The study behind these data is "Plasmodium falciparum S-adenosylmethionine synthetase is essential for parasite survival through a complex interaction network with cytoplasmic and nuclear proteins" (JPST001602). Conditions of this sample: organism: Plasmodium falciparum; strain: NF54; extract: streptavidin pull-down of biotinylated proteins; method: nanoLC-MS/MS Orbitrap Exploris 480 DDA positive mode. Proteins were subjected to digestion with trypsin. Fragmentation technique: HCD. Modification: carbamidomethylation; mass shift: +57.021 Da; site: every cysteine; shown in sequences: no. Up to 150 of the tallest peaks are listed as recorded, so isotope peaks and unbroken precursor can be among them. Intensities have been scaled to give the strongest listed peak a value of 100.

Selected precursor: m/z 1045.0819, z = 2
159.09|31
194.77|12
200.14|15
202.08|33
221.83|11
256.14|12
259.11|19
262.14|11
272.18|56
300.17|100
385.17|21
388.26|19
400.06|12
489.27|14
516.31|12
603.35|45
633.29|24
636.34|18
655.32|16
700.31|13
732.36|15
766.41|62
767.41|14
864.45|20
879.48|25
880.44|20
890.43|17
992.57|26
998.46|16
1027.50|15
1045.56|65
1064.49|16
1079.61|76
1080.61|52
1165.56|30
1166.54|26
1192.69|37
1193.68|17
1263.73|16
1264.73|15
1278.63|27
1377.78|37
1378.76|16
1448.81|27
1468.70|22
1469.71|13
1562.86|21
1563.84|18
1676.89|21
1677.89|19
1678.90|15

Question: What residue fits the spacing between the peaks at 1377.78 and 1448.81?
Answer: Gap 71.03: alanine (A), residue mass 71.04.

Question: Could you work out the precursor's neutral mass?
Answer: By the relation M = (m/z − 1.00728) × 2, M is 2088.149 Da.

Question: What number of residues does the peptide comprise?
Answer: Number of residues: 20.

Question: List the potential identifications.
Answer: IWINNANAISLIYSGAGALK, 99%

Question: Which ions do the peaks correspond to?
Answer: 159.09: immonium W, 272.18: a_2+, 300.17: b_2+, 388.26: y_4+, 516.31: y_6+, 603.35: y_7+, 766.41: y_8+, 767.41: y_8+ isotope, 879.48: y_9+, 880.44: b_8-NH3+, 992.57: y_10+, 1079.61: y_11+, 1080.61: y_11+ isotope, 1192.69: y_12+, 1263.73: y_13+, 1264.73: y_13+ isotope, 1377.78: y_14+, 1448.81: y_15+, 1562.86: y_16+, 1676.89: y_17+, 1677.89: y_17+ isotope, 1678.90: y_17+ 2nd isotope